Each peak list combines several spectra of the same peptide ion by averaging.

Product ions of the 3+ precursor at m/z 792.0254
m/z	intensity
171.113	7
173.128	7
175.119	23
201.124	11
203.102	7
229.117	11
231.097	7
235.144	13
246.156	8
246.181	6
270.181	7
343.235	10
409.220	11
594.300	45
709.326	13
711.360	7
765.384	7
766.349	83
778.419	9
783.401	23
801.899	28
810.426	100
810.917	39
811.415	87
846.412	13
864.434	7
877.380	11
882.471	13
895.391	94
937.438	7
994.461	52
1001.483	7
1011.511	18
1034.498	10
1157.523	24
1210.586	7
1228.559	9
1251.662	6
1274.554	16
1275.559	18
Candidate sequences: {"ALQGEQGVVEC[+31.9898]AYVEGDGQYAR": "99%"}
Modifications: dioxidation on C11; Elemental formula: C99H152N28O38S; Calculated mass: 2373.0543 Da; Source protein: Malate dehydrogenase (mdh, P61889); Residues: 241-262
Interpreted peaks:
| m/z | ion |
|---|---|
| 175.119 | y(1) |
| 201.124 | internal VE-CO |
| 229.117 | internal VE |
| 246.156 | y(2) |
| 409.220 | y(3) |
| 594.300 | y(5) |
| 709.326 | y(6) |
| 765.384 | b(8)-H2O |
| 766.349 | y(7) |
| 783.401 | b(8) |
| 877.380 | y(8)-H2O |
| 882.471 | b(9) |
| 895.391 | y(8) |
| 994.461 | y(9) |
| 1011.511 | b(10) |
| 1157.523 | y(10) |
| 1228.559 | y(11) |

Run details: The sample analysed here came from Escherichia coli. Dissociation method: HCD.